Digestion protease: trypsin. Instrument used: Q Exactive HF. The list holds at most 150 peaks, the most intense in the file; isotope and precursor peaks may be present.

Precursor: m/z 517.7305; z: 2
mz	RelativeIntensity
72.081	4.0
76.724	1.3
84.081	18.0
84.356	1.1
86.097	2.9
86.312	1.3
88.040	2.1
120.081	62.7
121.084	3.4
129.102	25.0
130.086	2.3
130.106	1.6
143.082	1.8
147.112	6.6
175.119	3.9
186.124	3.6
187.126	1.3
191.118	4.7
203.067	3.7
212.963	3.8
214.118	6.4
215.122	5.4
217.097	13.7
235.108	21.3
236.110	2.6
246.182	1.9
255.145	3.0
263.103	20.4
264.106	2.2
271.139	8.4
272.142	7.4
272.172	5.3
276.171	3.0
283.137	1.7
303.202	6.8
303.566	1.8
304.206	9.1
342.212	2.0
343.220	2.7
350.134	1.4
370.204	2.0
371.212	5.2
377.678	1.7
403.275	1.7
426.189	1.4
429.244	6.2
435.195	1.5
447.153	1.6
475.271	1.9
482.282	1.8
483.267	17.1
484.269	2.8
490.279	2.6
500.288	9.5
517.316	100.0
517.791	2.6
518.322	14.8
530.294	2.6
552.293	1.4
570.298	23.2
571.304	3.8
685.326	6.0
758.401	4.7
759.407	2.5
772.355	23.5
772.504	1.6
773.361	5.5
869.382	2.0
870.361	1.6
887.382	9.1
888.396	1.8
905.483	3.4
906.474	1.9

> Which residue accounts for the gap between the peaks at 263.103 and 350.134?
Gap: 87.031 | Match: serine (S) | Residue mass: 87.032

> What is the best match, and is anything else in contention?
FDSDSPNPR
P(correct): 0.99
Also possible: none in contention

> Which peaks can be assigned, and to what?
88.040 Imm-D; 120.081 Imm-F; 121.084 Imm-F+i; 175.119 y1; 203.067 internal DS; 235.108 a2; 236.110 a2+i; 255.145 y2-NH3; 263.103 b2; 264.106 b2+i; 272.172 y2; 350.134 b3; 377.678 y7-H2O^2; 435.195 y8-H2O^2; 447.153 b4-H2O; 483.267 y4; 484.269 y4+i; 552.293 y5-H2O; 570.298 y5; 571.304 y5+i; 685.326 y6; 772.355 y7; 773.361 y7+i; 869.382 y8-H2O; 870.361 y8-NH3; 887.382 y8

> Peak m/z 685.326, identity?
Ion: y6. m/z: 685.326. Corresponds to the last 6 residues (DSPNPR), charge 1+.

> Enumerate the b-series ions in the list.
b2 and b3.

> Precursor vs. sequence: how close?
Error in ppm: 0.0 (calculated m/z 517.7305).